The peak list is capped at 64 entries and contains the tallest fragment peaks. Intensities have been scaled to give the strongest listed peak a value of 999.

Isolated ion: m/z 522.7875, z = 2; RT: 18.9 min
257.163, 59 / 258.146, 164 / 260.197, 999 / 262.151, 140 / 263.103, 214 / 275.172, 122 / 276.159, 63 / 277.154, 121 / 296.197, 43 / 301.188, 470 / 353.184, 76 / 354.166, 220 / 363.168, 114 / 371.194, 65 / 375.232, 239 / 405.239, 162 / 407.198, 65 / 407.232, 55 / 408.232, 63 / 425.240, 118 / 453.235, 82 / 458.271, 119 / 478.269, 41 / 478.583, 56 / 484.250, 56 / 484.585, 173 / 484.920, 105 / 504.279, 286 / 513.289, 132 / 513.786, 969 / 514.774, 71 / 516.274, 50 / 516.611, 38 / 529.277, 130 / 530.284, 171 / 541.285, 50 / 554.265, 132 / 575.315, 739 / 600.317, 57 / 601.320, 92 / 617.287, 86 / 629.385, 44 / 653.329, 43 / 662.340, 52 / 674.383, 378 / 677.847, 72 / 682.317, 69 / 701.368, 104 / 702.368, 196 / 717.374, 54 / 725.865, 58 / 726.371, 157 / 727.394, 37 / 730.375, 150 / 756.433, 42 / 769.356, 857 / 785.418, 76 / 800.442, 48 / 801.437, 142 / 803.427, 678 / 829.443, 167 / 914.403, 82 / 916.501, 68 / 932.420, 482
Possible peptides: {"QLEVAEISR": "99%"}
Molecular formula: C44H77N13O16
Error: -0.6 ppm
From protein: Replicative DNA helicase (dnaB, Q1D285)
Location: 339-347
Species: Myxococcus xanthus
Observed mass: 1043.560 Da
Residues the ladder does not order: S8-R9
Fragment assignments:
257.163, 59 <n/a> / 258.146, 164 <n/a> / 260.197, 999 <n/a> / 262.151, 140 <y2> / 263.103, 214 <n/a> / 275.172, 122 <n/a> / 276.159, 63 <n/a> / 277.154, 121 <n/a> / 296.197, 43 <n/a> / 301.188, 470 <n/a> / 353.184, 76 <b3-H2O> / 354.166, 220 <b3-NH3> / 363.168, 114 <n/a> / 371.194, 65 <b3> / 375.232, 239 <y3> / 405.239, 162 <n/a> / 407.198, 65 <n/a> / 407.232, 55 <n/a> / 408.232, 63 <n/a> / 425.240, 118 <n/a> / 453.235, 82 <b4-NH3> / 458.271, 119 <n/a> / 478.269, 41 <n/a> / 478.583, 56 <n/a> / 484.250, 56 <n/a> / 484.585, 173 <n/a> / 484.920, 105 <n/a> / 504.279, 286 <y4> / 513.289, 132 <n/a> / 513.786, 969 <p-H2O(2+)> / 514.774, 71 <n/a> / 516.274, 50 <n/a> / 516.611, 38 <n/a> / 529.277, 130 <n/a> / 530.284, 171 <n/a> / 541.285, 50 <n/a> / 554.265, 132 <n/a> / 575.315, 739 <y5> / 600.317, 57 <n/a> / 601.320, 92 <n/a> / 617.287, 86 <n/a> / 629.385, 44 <n/a> / 653.329, 43 <n/a> / 662.340, 52 <n/a> / 674.383, 378 <y6> / 677.847, 72 <n/a> / 682.317, 69 <n/a> / 701.368, 104 <n/a> / 702.368, 196 <n/a> / 717.374, 54 <n/a> / 725.865, 58 <n/a> / 726.371, 157 <n/a> / 727.394, 37 <n/a> / 730.375, 150 <n/a> / 756.433, 42 <n/a> / 769.356, 857 <n/a> / 785.418, 76 <y7-H2O> / 800.442, 48 <n/a> / 801.437, 142 <n/a> / 803.427, 678 <y7> / 829.443, 167 <n/a> / 914.403, 82 <n/a> / 916.501, 68 <y8> / 932.420, 482 <n/a>
Apparently also in the isolation window: IYSQFMEK (2+, m/z 523.25): b2 277.154, y3 407.198, y4 554.265, y6 769.356, y7 932.420

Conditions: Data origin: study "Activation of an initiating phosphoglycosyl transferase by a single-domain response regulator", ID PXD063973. Sample from Myxococcus xanthus DK 1622. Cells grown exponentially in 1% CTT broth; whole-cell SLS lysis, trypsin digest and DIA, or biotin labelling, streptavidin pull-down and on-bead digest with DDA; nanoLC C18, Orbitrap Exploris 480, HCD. Sample details: strain: DK1622 background; material: cells. The digestion used trypsin. The fragmentation method was HCD, and the measurements were made on Orbitrap Exploris 480.